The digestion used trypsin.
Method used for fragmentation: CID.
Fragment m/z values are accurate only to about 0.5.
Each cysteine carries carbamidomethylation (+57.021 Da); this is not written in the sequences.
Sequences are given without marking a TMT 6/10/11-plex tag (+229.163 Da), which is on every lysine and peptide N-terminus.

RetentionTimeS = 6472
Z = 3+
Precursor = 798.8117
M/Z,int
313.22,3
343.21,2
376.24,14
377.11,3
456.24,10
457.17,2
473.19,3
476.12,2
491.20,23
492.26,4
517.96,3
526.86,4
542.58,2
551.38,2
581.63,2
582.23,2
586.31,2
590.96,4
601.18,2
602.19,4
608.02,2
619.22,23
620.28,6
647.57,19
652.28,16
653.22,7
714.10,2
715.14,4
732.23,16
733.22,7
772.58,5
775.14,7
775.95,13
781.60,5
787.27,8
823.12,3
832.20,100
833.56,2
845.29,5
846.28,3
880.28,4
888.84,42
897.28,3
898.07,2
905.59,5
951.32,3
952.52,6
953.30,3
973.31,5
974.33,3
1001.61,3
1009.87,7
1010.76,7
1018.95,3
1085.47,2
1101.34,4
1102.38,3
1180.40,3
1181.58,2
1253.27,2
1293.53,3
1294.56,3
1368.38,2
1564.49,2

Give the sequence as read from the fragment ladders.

For the precursor at m/z 798.8117 in charge state 3+, the neutral mass is 2393.413 Da.

y fragments, read from the C-terminus, starting with one water and one proton (19.018):
y1 376.24: +357.22 = K(+229.16)
y2 491.20: +114.96 = D
y3 619.22: +128.02 = Q
y4 732.23: +113.01 = L/I
y5 845.29: +113.06 = L/I
y6 973.31: +128.02 = Q
y7 1101.34: +128.03 = Q
The whole peptide (MH+) lies 1293.08 above the last y ion, matching a gap that this step does not resolve

Here is the b series, read from the N-terminus and starting from a proton (1.007):
b1 343.21: +342.20 = L/I with the terminal +229.16
b2 456.24: +113.03 = L/I
b4 652.28: +196.04 = possibly P + V (order not shown)
b6 880.28: +228.00 = possibly D + L/I, or E + V, or M + P, or N + N (order not shown)
b7 951.32: +71.04 = A
b9 1180.40: +229.08 = possibly D + N, or Q + T (order not shown)
b10 1293.53: +113.13 = L/I

Putting the steps together: LL<196.04><228.00>A<229.08>LQQLLQDK. This is not a full sequence. Read L as L or I.

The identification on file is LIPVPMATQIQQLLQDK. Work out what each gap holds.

PV weighs 196.121, for the gap of 196.04.
PM weighs 228.093, for the gap of 228.00.
TQ weighs 229.106, for the gap of 229.08.
Whole peptide: calculated 2393.412 Da, measured 2393.413.

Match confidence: 99%
Peak assignments: 376.24 -> y1+, 491.20 -> y2+, 619.22 -> y3+, 732.23 -> y4+, 845.29 -> y5+, 973.31 -> y6+, 1101.34 -> y7+, 343.21 -> b1+, 456.24 -> b2+, 652.28 -> b4+, 880.28 -> b6+, 951.32 -> b7+, 526.86 -> b8++, 1180.40 -> b9+, 590.96 -> b9++, 1293.53 -> b10+, 647.57 -> b10++, 775.95 -> b12++, 832.20 -> b13++, 888.84 -> b14++, 952.52 -> b15++, 1009.87 -> b16++, 473.19 -> y2-H2O+, 601.18 -> y3-H2O+, 602.19 -> y3-NH3+, 377.11 -> y1+ isotope, 457.17 -> b2+ isotope, 492.26 -> y2+ isotope, 620.28 -> y3+ isotope, 653.22 -> b4+ isotope, 733.22 -> y4+ isotope, 846.28 -> y5+ isotope, 974.33 -> y6+ isotope, 1102.38 -> y7+ isotope, 1181.58 -> b9+ isotope